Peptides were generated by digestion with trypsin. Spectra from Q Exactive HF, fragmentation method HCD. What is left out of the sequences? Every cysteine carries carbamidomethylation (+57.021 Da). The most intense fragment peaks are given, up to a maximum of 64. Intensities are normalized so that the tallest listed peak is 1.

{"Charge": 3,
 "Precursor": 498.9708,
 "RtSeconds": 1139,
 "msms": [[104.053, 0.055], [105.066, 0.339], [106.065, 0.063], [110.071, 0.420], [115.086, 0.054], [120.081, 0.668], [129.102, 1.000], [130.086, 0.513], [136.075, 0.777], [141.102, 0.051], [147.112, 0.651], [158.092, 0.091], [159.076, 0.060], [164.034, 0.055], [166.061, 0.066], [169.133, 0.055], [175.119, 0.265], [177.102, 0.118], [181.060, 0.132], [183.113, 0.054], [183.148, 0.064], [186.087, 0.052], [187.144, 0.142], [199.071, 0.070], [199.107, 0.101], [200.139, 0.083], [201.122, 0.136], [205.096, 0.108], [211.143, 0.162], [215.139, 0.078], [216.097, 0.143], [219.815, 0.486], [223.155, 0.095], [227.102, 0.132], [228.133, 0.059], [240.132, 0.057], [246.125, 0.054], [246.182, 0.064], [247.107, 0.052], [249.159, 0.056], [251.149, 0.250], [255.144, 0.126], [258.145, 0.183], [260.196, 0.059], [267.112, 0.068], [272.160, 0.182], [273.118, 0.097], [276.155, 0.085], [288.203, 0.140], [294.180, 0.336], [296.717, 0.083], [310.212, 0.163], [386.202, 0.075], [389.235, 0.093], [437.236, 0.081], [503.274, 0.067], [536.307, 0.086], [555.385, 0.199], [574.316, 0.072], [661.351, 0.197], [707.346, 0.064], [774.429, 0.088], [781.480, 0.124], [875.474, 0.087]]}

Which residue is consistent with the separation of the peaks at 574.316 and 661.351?
It works out to 87.035, which fits serine (S) (residue mass 87.032).

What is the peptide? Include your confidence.
KKLHLTLSANLEK [0.99]

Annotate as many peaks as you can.
mz,ion
147.112,y1 +K
276.155,y2 +E
389.235,y3 +L
503.274,y4 +N
574.316,y5 +A
661.351,y6 +S
774.429,y7 +L
875.474,y8 +T
129.102,b2²⁺ +KK
130.086,y1-NH3
258.145,y2-H2O
272.160,internal-LSA
273.118,internal-SAN
386.202,internal-LSAN
110.071,H immonium

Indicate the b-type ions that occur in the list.
b2.